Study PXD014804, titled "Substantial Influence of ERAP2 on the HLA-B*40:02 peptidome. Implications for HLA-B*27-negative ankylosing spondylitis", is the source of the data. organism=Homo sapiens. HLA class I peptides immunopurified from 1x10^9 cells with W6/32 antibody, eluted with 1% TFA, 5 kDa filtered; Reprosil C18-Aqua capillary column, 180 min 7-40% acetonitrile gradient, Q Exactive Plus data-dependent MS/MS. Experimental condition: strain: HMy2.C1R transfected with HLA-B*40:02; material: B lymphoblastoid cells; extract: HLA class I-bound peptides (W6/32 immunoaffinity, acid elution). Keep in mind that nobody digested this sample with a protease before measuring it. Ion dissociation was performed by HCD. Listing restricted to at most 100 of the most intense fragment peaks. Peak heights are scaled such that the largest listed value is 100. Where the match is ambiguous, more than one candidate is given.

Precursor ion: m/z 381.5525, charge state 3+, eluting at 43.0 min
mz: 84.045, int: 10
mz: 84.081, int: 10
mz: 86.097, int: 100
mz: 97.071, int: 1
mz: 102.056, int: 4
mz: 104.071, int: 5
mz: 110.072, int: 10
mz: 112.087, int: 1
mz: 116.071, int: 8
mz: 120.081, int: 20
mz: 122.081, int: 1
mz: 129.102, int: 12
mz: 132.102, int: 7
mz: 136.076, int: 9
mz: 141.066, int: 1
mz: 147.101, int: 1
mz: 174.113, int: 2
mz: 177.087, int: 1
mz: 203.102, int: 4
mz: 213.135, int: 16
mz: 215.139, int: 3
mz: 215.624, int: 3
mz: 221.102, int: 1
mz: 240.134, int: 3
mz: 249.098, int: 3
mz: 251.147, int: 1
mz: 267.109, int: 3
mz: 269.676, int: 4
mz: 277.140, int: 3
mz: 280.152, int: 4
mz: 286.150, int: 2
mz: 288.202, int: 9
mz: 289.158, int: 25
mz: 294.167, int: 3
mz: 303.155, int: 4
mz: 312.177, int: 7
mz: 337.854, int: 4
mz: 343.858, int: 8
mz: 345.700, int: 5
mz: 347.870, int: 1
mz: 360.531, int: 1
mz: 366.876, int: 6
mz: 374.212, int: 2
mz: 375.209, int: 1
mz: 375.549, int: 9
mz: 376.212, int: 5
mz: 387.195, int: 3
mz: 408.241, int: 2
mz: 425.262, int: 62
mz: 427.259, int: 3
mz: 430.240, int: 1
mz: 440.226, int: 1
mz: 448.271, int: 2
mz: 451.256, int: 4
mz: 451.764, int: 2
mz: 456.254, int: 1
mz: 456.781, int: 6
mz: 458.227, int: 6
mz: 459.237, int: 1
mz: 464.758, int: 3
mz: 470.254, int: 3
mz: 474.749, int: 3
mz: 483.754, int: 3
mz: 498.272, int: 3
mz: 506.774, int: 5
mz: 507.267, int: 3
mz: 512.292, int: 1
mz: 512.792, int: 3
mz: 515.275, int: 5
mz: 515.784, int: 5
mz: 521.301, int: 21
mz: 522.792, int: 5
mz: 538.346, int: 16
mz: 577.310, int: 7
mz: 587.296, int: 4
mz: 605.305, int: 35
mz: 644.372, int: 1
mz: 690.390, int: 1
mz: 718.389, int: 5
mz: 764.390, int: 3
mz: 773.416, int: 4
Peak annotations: {"immonium E-H2O": 84.05, "immonium L/I": 86.10, "immonium E": 102.06, "immonium H": 110.07, "immonium R-NH3": 112.09, "immonium F": 120.08, "y1": 132.10, "a2": 203.10, "y3 2+": 213.14, "y4 2+": 269.68, "int ER": 286.15, "y2": 288.20, "int HR": 294.17, "b5 2+": 303.16, "y8 3+": 347.87, "p-H2O 3+": 375.55, "b3": 387.20, "y3": 425.26, "b4-H2O": 440.23, "y7-NH3 2+": 448.27, "y7 2+": 456.78, "y8-H2O 2+": 512.29, "y8-NH3 2+": 512.79, "y8 2+": 521.30, "y4": 538.35, "a5": 577.31, "b5-H2O": 587.30, "b5": 605.31, "a6": 690.39, "b6": 718.39}
Candidates, best first:
- TERAFIHRL - 0.99
Elemental formula: C51H83N17O13
Matched intensity: 65%
Bonds covered: 7 of 8
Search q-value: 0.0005
Protein: 3'-5' RNA helicase YTHDC2 (YTHDC2, Q9H6S0)
Organism: Homo sapiens